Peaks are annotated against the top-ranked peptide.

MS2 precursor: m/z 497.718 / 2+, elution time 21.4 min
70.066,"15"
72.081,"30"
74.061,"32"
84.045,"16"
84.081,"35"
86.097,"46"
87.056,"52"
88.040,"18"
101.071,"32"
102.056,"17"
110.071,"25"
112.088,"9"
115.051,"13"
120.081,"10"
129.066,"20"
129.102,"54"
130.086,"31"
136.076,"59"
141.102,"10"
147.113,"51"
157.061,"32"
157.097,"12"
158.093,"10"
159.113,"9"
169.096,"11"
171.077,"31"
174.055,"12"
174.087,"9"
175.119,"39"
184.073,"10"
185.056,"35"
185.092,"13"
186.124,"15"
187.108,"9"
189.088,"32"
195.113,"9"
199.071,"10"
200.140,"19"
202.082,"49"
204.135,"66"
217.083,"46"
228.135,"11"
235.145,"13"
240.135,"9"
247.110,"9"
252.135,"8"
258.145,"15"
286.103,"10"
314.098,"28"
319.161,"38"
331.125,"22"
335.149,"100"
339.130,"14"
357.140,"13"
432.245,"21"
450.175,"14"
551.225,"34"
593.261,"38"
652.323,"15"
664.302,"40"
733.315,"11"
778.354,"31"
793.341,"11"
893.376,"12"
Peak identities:
175.119	y1 +R
335.149	y2 +C(+57.02)
450.175	y3 +D
551.225	y4 +T
664.302	y5 +L
778.354	y6 +N
893.376	y7 +D
217.083	b2 +TD
331.125	b3 +N
158.093	y1-NH3
199.071	b2-H2O
314.098	b3-NH3
74.061	a1
189.088	a2
86.097	imm L/I
87.056	imm N
88.040	imm D
112.088	imm R-NH3
Suggested sequence: TDNLTDC(+57.02)R
Posterior probability: 99%
PTMs: carbamidomethylation on C7 | Calculated mass: 993.4186 Da | Matched intensity: 37% | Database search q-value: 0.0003 | Source protein: Actin-depolymerizing factor 1, isoforms a/b (F53E2.2, Q07750) | Position in protein: 74-81 | Taxon: Caenorhabditis elegans | Stretches of unproven order: none

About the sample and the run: The study's record names Caenorhabditis elegans and Homo sapiens. Digested with trypsin. Measured on Q Exactive HF (HCD).